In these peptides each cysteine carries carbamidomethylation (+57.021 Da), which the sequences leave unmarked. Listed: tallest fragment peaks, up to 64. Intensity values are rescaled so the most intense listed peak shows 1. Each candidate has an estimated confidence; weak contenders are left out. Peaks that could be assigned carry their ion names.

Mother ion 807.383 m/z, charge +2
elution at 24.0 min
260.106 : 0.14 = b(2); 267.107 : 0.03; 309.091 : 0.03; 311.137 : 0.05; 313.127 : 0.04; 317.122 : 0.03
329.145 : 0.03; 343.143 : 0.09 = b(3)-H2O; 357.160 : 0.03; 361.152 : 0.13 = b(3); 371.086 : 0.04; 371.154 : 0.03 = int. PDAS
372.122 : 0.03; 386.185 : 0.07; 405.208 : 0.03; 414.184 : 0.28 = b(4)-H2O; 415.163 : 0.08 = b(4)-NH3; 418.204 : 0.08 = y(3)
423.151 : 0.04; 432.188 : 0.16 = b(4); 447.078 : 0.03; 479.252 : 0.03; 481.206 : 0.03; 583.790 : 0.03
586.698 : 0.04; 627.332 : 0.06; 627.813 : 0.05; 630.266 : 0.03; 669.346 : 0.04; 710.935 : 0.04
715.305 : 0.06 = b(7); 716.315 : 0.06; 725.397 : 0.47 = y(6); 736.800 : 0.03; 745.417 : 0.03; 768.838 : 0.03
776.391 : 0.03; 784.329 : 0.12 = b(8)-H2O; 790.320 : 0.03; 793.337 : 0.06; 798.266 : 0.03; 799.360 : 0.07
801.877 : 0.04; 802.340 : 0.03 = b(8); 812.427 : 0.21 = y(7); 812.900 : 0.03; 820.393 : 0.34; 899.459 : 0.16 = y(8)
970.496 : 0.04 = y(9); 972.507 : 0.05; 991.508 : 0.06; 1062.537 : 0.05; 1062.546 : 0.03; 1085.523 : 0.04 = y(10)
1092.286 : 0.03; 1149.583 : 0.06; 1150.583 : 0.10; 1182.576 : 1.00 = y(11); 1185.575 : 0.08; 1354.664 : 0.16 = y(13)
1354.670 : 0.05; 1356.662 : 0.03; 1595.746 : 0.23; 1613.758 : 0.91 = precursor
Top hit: MQTAPDASSPPIENR
Chance of being right: 99%
Alternatives: none
Modifications: none
Chemical formula: C66H108N20O25S
Matched intensity: 64%
Protein: Undecaprenyl-phosphomannose:protein mannosyltransferase (CCNA_00209, A0A0H3C413)

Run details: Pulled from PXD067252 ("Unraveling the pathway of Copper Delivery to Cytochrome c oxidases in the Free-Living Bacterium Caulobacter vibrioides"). The sample was sourced from Caulobacter vibrioides NA1000. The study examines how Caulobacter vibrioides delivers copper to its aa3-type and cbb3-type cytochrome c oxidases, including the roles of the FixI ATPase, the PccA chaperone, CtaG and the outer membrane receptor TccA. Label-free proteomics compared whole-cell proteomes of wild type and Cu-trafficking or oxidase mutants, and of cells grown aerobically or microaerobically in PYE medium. Sample conditions: strain: NA1000; material: whole cells. Proteolytic enzyme: trypsin. The instrument was timsTOF Pro.